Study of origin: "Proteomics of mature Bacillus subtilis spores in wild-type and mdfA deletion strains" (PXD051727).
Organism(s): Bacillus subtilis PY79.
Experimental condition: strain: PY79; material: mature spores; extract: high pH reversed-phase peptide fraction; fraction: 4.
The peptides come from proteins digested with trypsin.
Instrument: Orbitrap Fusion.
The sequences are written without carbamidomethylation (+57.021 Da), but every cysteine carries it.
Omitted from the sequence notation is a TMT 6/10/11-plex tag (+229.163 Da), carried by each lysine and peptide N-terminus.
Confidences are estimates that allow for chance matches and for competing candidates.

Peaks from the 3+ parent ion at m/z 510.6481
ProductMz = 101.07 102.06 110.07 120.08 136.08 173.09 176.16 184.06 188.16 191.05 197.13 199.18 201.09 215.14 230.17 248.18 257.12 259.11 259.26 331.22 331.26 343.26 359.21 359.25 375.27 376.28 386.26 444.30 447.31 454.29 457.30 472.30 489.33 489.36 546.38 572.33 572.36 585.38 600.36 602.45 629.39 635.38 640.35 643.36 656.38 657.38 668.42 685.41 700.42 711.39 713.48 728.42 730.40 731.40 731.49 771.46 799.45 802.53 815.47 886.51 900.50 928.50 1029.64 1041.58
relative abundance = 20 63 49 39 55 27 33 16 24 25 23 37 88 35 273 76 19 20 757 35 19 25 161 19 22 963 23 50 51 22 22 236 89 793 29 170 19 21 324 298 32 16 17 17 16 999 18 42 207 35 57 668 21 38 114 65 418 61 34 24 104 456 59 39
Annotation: 376.28 [y1], 489.36 [y2], 602.45 [y3], 731.49 [y4], 802.53 [y5], 359.21 [b1], 472.30 [b2], 600.36 [b3], 657.38 [b4], 728.42 [b5], 799.45 [b6], 928.50 [b7], 1041.58 [b8], 359.25 [y1-NH3], 713.48 [y4-H2O], 454.29 [b2-H2O], 640.35 [b4-NH3], 711.39 [b5-NH3], 331.22 [a1], 444.30 [a2], 572.36 [a3], 629.39 [a4], 700.42 [a5], 771.46 [a6], 900.50 [a7], 173.09 [int(AE-CO)], 201.09 [int(AE)], 257.12 [int(QGA)], 101.07 [imm Q], 102.06 [imm E], 230.17 [cleaved tag]
ID: ELQGAAELIK (99%)
PTMs: only the fixed ones; Molecular formula: C63[13C]8H122N14[15N]2O20; Calculated monoisotopic mass: 1528.9230 Da; Intensity explained: 77%; Bond coverage: 9 of 9; Species: Bacillus subtilis; Observed mass: 1528.922 Da